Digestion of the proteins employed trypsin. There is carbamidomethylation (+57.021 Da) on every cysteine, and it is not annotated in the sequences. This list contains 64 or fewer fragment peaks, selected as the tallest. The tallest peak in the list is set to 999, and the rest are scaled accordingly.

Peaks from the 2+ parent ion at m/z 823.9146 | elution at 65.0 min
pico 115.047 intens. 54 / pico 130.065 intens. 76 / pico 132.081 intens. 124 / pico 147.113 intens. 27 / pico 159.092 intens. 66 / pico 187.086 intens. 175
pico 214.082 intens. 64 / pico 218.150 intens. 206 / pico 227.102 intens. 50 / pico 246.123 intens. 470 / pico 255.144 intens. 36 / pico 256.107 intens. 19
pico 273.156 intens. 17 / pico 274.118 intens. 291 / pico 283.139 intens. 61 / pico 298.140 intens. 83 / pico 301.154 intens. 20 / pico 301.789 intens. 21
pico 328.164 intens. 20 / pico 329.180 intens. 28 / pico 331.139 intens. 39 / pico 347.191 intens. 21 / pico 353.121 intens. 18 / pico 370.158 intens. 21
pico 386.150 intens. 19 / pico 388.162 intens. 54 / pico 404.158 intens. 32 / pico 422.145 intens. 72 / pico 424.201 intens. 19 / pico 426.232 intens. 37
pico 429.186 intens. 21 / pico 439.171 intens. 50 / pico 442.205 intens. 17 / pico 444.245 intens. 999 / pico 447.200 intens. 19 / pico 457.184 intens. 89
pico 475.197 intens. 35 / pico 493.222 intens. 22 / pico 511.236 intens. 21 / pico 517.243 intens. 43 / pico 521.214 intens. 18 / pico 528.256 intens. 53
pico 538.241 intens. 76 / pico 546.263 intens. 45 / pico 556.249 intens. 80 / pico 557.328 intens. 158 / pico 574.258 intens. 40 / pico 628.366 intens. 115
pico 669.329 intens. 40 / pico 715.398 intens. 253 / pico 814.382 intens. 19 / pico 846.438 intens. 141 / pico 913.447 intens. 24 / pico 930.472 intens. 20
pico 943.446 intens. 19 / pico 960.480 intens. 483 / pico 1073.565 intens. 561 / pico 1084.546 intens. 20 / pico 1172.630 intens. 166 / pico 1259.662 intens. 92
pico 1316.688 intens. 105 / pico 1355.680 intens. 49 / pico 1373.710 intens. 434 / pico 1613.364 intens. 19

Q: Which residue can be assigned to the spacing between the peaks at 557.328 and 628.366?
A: A gap of 71.038 fits alanine (A), residue mass 71.037.

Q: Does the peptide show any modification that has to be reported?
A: No, there is none to report.

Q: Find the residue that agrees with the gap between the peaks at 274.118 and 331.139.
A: Difference 57.021, in line with glycine (G) (residue mass 57.021).

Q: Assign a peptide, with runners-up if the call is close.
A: SWGGSVINMSALPEAK (99%)

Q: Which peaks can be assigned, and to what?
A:
- 147.113: y1
- 159.092: immonium W
- 218.150: y2
- 227.102: int PE
- 246.123: a2
- 256.107: b2-H2O
- 274.118: b2
- 298.140: int PEA
- 329.180: y3-H2O
- 331.139: b3
- 347.191: y3
- 388.162: b4
- 404.158: int NMSA
- 426.232: y4-H2O
- 444.245: y4
- 447.200: a5
- 457.184: b5-H2O
- 475.197: b5
- 546.263: a6
- 556.249: b6-H2O
- 557.328: y5
- 574.258: b6
- 628.366: y6
- 669.329: b7-H2O
- 715.398: y7
- 846.438: y8
- 943.446: y9-NH3
- 960.480: y9
- 1073.565: y10
- 1172.630: y11
- 1259.662: y12
- 1316.688: y13
- 1373.710: y14

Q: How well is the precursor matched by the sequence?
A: The calculated m/z is 823.9140, so the error is +0.8 ppm.